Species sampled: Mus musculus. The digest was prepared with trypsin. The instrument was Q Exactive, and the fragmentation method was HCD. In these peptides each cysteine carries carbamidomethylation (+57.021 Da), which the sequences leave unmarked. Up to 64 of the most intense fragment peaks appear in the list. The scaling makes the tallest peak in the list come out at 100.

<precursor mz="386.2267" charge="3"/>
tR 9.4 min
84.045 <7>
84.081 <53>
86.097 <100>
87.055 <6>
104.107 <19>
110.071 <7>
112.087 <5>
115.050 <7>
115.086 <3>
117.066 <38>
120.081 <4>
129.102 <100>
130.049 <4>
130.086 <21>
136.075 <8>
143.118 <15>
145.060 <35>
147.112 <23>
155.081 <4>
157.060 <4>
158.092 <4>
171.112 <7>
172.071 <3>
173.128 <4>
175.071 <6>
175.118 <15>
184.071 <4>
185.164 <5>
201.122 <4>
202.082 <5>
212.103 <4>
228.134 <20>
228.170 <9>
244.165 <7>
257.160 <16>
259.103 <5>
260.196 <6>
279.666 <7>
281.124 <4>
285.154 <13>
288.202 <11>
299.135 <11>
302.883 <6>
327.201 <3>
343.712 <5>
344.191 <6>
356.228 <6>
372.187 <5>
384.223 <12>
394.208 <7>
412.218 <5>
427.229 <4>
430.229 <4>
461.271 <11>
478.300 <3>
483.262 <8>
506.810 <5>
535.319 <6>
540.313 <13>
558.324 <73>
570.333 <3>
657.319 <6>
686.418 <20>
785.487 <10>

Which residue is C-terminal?
That is lysine (K).

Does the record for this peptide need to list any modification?
No reportable modification.

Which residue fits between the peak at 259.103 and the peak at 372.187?
For a gap of 113.084, the match is leucine or isoleucine (L/I), with residue mass 113.084.

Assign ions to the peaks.
147.112	y1
260.196	y2
461.271	y5
558.324	y6
279.666	y6 2+
686.418	y7
343.712	y7 2+
785.487	y8
478.300	y10 2+
506.810	y11 2+
535.319	y12 2+
145.060	b2
202.082	b3
259.103	b4
372.187	b5
129.102	y1-H2O
130.086	y1-NH3
540.313	y6-H2O
184.071	b3-H2O
117.066	a2
344.191	a5
87.055	internal GG-CO
115.050	internal GG
143.118	internal GL-CO
155.081	internal PG
171.112	internal GL
172.071	internal GGG
173.128	internal SL-CO
201.122	internal SL
212.103	internal PGG
228.134	internal GGL
228.170	internal VK
285.154	internal GGGL
299.135	internal PGGS
327.201	internal GGLV
412.218	internal PGGSL
84.081	immonium K-NH3
86.097	immonium L/I

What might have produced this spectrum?
SGGGLVKPGGSLK
Confidence: 99%

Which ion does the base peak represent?
m/z 86.097 is labelled immonium L/I, which refers to the immonium ion of leucine or isoleucine.

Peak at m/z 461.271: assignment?
m/z 461.271 is y5: the last 5 residues (GGSLK), charge 1+.